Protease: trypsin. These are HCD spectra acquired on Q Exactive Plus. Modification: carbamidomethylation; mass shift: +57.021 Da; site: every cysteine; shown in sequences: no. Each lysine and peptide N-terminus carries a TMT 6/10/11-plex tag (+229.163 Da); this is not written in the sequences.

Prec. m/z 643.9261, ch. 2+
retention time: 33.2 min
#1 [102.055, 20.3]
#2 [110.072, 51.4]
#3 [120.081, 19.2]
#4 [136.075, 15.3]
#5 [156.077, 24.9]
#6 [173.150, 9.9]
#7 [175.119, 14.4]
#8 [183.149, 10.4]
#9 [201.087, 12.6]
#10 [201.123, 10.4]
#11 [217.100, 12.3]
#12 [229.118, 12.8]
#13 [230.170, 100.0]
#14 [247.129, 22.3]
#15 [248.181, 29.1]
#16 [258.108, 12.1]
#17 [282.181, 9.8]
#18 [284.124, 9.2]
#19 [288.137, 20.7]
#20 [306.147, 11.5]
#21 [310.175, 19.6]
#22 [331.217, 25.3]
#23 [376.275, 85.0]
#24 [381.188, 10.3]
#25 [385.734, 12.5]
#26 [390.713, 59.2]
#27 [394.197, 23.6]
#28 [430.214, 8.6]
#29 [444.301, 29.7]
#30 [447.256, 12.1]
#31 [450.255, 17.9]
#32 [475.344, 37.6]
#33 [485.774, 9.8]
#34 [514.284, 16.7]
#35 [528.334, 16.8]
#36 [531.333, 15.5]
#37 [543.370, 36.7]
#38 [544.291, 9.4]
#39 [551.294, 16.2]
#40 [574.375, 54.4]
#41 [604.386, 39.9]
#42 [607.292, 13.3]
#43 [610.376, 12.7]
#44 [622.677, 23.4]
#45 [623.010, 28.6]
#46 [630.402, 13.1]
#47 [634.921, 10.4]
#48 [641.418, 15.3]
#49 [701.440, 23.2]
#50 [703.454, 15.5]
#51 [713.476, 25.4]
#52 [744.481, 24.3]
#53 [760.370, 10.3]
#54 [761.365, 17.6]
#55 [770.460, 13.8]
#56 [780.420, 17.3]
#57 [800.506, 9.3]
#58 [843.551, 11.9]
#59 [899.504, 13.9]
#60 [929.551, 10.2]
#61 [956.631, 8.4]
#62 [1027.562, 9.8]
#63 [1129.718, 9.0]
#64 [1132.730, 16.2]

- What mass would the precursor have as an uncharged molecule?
  1285.838 Da [(m/z − 1.00728) × 2].

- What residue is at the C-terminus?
  It is lysine (K).

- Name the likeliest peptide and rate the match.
  TLVVAPTK (prob. 0.98)

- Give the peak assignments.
  intact tag (230.170), b(1) (331.217), y(1) (376.275), b(2) (444.301), b(3) (543.370), y(3) (574.375), precursor-H2O 2+ (634.921), b(5) (713.476), y(5) (744.481), y(6) (843.551), y(7) (956.631)

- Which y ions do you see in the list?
  y1, y3, y5, y6 and y7.

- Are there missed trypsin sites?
  No missed cleavages.

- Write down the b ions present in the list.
  b1, b2, b3 and b5.

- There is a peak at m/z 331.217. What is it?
  Assignment for m/z 331.217: b(1), i.e. the first residue (T), charge 1+.